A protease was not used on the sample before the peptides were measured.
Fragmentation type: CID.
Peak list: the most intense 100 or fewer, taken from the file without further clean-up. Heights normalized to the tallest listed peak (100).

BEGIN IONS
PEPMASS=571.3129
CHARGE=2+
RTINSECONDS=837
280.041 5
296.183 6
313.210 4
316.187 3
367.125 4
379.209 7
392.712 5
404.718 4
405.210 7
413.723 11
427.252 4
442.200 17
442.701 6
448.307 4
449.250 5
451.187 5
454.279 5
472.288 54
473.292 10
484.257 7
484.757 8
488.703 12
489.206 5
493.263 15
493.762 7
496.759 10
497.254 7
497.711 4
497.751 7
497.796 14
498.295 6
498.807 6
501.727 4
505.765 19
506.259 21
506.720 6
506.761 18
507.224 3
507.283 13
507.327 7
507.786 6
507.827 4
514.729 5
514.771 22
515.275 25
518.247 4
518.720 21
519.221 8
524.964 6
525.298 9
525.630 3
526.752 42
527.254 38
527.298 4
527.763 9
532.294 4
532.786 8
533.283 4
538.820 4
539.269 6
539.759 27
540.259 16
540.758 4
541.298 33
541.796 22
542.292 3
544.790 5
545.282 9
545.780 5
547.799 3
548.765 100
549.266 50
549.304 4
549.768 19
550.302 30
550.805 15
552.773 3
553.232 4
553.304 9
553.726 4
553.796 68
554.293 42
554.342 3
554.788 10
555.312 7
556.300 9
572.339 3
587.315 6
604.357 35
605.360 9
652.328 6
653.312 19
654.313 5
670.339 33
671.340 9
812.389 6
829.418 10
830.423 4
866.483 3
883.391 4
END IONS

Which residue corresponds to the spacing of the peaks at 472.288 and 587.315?
With a residue mass of 115.027, aspartate (D) matches the gap of 115.027.

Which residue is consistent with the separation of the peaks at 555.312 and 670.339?
Here the gap is 115.027, a match for aspartate (D) with its residue mass of 115.027.

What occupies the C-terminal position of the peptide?
It is leucine or isoleucine (L/I).

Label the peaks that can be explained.
y4 at 472.288 | b5 at 670.339 | b5-NH3 at 653.312 | b8++ at 505.765 | y8++ at 493.263 | b6++ at 413.723 | y7 at 829.418 | b8-H2O++ at 496.759 | y4 isotope at 473.292 | b5 isotope at 671.340 | y8-H2O++ isotope at 484.757 | b8-NH3++ isotope at 497.751 | y8++ isotope at 493.762 | b8-NH3++ at 497.254 | b6-NH3++ at 405.210 | y8-H2O++ at 484.257 | b4 at 555.312 | y7-NH3 at 812.389 | b2-NH3 at 296.183 | y5 at 587.315 | b5-H2O at 652.328 | y4-H2O at 454.279 | b5-NH3 isotope at 654.313 | b2 at 313.210 | y7 isotope at 830.423 | b6-H2O++ at 404.718 | b3 at 427.252 | y3 at 316.187

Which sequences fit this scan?
RRNQDRPSL, 99%

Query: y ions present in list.
y3, y4, y5, y7 and y8.

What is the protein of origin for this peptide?
Ceramide synthase 2 (CERS2, Q96G23), residues 121 to 129.

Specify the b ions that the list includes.
b2, b3, b4, b5, b6 and b8.